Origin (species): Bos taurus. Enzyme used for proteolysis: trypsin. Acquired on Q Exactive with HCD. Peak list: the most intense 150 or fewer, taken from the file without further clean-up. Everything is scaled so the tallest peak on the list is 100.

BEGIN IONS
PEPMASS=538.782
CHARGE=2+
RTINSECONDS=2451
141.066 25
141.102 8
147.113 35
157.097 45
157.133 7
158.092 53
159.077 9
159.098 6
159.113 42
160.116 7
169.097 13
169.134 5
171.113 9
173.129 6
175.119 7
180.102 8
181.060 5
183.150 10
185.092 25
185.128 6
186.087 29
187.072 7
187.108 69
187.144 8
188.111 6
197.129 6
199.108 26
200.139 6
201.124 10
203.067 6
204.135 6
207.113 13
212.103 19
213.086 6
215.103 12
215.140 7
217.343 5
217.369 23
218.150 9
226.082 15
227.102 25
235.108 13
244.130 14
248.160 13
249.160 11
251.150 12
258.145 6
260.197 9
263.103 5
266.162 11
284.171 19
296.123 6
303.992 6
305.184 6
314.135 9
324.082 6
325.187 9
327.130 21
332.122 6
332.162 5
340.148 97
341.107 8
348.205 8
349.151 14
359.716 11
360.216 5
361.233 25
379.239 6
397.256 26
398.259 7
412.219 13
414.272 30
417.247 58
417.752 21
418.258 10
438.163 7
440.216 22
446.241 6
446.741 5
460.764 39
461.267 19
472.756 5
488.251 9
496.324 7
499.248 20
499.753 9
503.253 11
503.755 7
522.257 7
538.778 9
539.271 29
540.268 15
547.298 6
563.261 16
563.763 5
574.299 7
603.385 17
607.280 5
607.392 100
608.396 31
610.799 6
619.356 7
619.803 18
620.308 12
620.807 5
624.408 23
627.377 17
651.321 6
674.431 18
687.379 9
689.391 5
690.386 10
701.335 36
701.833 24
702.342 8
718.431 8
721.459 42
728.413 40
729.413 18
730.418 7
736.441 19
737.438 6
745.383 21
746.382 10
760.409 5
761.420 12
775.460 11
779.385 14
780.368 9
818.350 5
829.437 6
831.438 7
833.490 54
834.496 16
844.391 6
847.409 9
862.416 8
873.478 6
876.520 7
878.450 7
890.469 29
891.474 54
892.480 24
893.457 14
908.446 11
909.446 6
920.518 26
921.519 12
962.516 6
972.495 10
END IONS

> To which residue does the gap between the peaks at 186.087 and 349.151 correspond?
The step is 163.064; tyrosine (Y) has residue mass 163.063 and matches it.

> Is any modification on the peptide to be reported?
No, none to report.

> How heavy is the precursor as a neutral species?
M = (m/z − 1.00728) × 2 = 1075.549 Da.

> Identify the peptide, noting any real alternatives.
1) NAYTMVLHK - very high

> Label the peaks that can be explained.
891.474 -> y7+; 158.092 -> a2+; 728.413 -> y6+; 147.113 -> y1+; 186.087 -> b2+; 397.256 -> y3+; 892.480 -> y7+ iso1; 284.171 -> y2+; 729.413 -> y6+ iso1; 349.151 -> b3+; 266.162 -> y2-H2O+; 538.778 -> precursor++; 398.259 -> y3+ iso1; 496.324 -> y4+; 730.418 -> y6+ iso2; 332.122 -> b3-NH3+; 962.516 -> y8+; 446.241 -> y7++; 446.741 -> y7++ iso1; 472.756 -> y8-H2O++